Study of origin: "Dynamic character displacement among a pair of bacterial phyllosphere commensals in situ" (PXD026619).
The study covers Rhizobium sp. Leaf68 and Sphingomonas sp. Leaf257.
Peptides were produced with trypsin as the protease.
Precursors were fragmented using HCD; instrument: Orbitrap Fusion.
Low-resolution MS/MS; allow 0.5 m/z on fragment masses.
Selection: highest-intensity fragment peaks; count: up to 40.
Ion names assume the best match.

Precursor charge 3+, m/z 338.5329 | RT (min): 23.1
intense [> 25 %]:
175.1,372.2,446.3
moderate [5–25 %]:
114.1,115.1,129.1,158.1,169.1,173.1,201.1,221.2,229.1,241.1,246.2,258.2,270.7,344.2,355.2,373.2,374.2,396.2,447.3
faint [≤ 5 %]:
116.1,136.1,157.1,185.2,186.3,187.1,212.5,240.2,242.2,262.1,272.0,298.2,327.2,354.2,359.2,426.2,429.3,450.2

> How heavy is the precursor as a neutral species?
(m/z − 1.00728) × 3 = 1012.577 Da.

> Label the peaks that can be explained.
157.1 [y1-18] | 158.1 [y1-17] | 175.1 [y1] | 229.1 [y2-17] | 240.2 [b2-18] | 241.1 [b2-17] | 246.2 [y2] | 258.2 [b2] | 344.2 [a3] | 354.2 [b3-18] | 355.2 [b3-17] | 359.2 [y3] | 372.2 [b3] | 373.2 [b3 isotope] | 446.3 [y4] | 447.3 [y4 isotope]

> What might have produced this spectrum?
TRNPVSLAR [99%]